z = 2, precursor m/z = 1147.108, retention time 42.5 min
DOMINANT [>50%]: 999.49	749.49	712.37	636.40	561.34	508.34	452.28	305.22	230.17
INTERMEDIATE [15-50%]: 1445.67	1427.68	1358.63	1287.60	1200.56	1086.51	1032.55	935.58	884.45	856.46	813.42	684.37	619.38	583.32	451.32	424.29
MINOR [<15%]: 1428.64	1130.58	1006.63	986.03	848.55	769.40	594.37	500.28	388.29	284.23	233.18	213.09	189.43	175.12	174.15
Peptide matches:
  [TMTpro]-FMETADSNSASVLQGK[TMTpro] (prob. 99%)
Modifications: a TMTpro tag on the N-terminus and a TMTpro tag on K16 | Molecular formula: C86[13C]14H163N21[15N]4O33S | Intensity explained: 75% | Organism: Mus musculus | Residues the ladder does not order: none
Matched peaks: 451.32 (y1), 508.34 (y2), 636.40 (y3), 749.49 (y4), 848.55 (y5), 935.58 (y6), 1006.63 (y7), 452.28 (b1), 583.32 (b2), 712.37 (b3), 813.42 (b4), 884.45 (b5), 999.49 (b6), 1086.51 (b7), 1200.56 (b8), 1287.60 (b9), 1358.63 (b10), 1445.67 (b11), 619.38 (y3-NH3), 1428.64 (b11-NH3), 424.29 (a1), 684.37 (a3), 856.46 (a5), 305.22 (cleaved tag)

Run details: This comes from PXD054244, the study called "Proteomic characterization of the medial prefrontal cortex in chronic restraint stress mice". The sample was prepared from Mus musculus. Sample details: material: medial prefrontal cortex. Digest: trypsin. The experiment used Orbitrap Fusion Lumos as its mass spectrometer.